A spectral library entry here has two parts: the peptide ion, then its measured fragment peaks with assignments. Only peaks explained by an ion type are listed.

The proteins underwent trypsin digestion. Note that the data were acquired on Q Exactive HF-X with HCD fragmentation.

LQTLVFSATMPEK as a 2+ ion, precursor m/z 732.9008
120.083  6.9% <imm(F)> / 129.104  7.8% <y1-18> / 147.114  10.2% <y1> / 187.146  12.3% <internal TL-28> / 197.131  6.6% <internal TL-18> / 212.105  6.6% <internal QT-18>
214.157  6.9% <a2> / 215.142  16.8% <internal TL> / 225.126  31.3% <b2-17> / 227.106  7.8% <internal PE> / 230.116  7.4% <internal QT> / 242.153  100.0% <b2>
314.211  11.3% <internal TLV> / 325.191  35.9% <b3-18> / 326.173  7.0% <b3-17> / 343.202  45.4% <b3> / 355.202  6.3% <y3-18> / 373.213  90.2% <y3>
438.276  15.6% <b4-18> / 442.272  6.0% <internal QTLV> / 456.290  8.7% <b4> / 504.254  20.1% <y4> / 605.304  12.0% <y5> / 667.352  7.3% <y12-18(2+)>
676.342  12.3% <y6> / 763.374  33.6% <y7> / 910.445  83.7% <y8> / 1009.514  55.0% <y9> / 1122.602  25.2% <y10> / 1223.651  68.1% <y11>
Est. probability: 99%

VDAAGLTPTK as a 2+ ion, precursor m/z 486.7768
115.088  12.3% <internal AA-28> / 129.104  23.7% <y1-18> / 130.088  8.9% <y1-17> / 143.084  7.7% <internal AA> / 143.120  24.8% <internal GL-28> / 147.115  19.5% <y1>
159.079  7.4% <internal DA-28> / 171.115  17.6% <internal GL> / 187.074  7.5% <internal DA> / 187.110  46.3% <a2> / 187.146  25.3% <internal LT-28> / 197.131  7.2% <internal LT-18>
199.110  8.3% <internal TP> / 215.106  100.0% <b2> / 215.140  16.0% <internal LT> / 248.164  9.0% <y2> / 286.143  45.6% <b3> / 327.208  9.0% <y3-18>
345.218  97.1% <y3> / 446.267  30.3% <y4> / 477.769  7.5% <parent-18(2+)> / 616.375  69.6% <y6> / 687.413  43.0% <y7> / 758.447  61.1% <y8>
873.478  49.6% <y9>
Est. probability: 99%

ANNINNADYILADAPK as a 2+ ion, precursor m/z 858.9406
129.104  14.3% <y1-18> / 147.115  17.6% <y1> / 186.090  75.5% <b2> / 200.142  25.6% <internal NI-28> / 228.137  17.9% <internal NI> / 244.169  42.7% <y2>
283.109  13.6% <b3-17> / 300.134  100.0% <b3> / 315.206  31.7% <y3> / 385.225  26.2% <a4> / 413.219  25.7% <b4> / 430.238  23.4% <y4>
501.272  35.4% <y5> / 614.358  41.4% <y6> / 727.450  16.4% <y7> / 890.509  22.5% <y8> / 1005.537  45.9% <y9> / 1076.574  43.3% <y10>
1190.620  40.4% <y11> / 1287.652  14.7% <b12> / 1304.663  85.5% <y12> / 1417.761  13.6% <y13>
Est. probability: 99%

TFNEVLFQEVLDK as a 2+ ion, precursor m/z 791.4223
120.082  16.8% <imm(F)> / 129.104  6.6% <y1-18> / 147.115  9.1% <y1> / 216.101  7.3% <internal NE-28> / 221.131  100.0% <a2> / 226.085  7.4% <internal NE-18>
244.096  33.6% <internal NE> / 249.127  31.0% <b2> / 262.146  14.1% <y2> / 343.165  24.1% <internal NEV> / 363.170  16.3% <b3> / 375.228  20.9% <y3>
391.165  7.1% <internal FNE> / 464.220  6.4% <a4> / 474.206  5.9% <b4-18> / 474.297  15.0% <y4> / 475.189  7.8% <b4-17> / 492.214  26.7% <b4>
518.270  7.3% <internal LFQE> / 573.271  6.5% <b5-18> / 574.263  5.7% <b5-17> / 591.284  8.6% <b5> / 603.341  14.3% <y5> / 731.402  16.8% <y6>
878.472  59.3% <y7> / 991.558  75.2% <y8> / 1090.628  35.1% <y9> / 1219.672  15.6% <y10> / 1333.717  33.1% <y11>
Est. probability: 99%

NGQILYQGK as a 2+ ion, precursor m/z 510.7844
101.073  46.4% <imm(Q)> / 129.104  34.5% <y1-18> / 130.088  19.5% <y1-17> / 136.077  23.6% <imm(Y)> / 147.115  26.6% <y1> / 172.074  31.5% <b2>
204.137  36.6% <y2> / 283.107  48.9% <b3-17> / 300.134  68.3% <b3> / 314.186  16.6% <y3-18> / 315.170  19.8% <y3-17> / 332.197  35.0% <y3>
495.262  77.0% <y4> / 608.348  100.0% <y5> / 721.433  79.0% <y6>
Est. probability: 99%